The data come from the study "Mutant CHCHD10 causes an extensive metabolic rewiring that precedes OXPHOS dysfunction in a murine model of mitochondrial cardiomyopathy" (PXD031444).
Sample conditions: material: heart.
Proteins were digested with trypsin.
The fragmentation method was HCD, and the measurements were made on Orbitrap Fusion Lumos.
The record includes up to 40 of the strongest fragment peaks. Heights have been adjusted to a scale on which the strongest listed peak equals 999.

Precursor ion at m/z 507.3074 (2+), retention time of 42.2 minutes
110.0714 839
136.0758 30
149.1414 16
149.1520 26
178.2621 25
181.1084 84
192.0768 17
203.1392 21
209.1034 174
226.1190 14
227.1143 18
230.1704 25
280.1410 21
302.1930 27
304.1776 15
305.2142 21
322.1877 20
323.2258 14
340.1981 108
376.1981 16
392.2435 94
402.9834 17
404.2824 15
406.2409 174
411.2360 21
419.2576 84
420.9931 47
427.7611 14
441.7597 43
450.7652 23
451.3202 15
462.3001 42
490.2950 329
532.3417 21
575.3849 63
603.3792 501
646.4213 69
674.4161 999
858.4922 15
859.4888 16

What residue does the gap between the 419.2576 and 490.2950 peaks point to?
A residue mass of 71.0371, that of alanine (A), matches the observed gap of 71.0374.

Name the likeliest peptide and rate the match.
- [+304.2071]-NALAHAL [very high, 99%]

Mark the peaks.
110.0714 = immonium H, 181.1084 = int(AH-CO), 203.1392 = y2, 209.1034 = int(AH), 280.1410 = int(AHA), 305.2142 = cleaved tag, 322.1877 = y3-H2O, 340.1981 = y3, 406.2409 = b5++, 411.2360 = y4, 419.2576 = b1, 441.7597 = b6++, 462.3001 = a2, 490.2950 = b2, 575.3849 = a3, 603.3792 = b3, 646.4213 = a4, 674.4161 = b4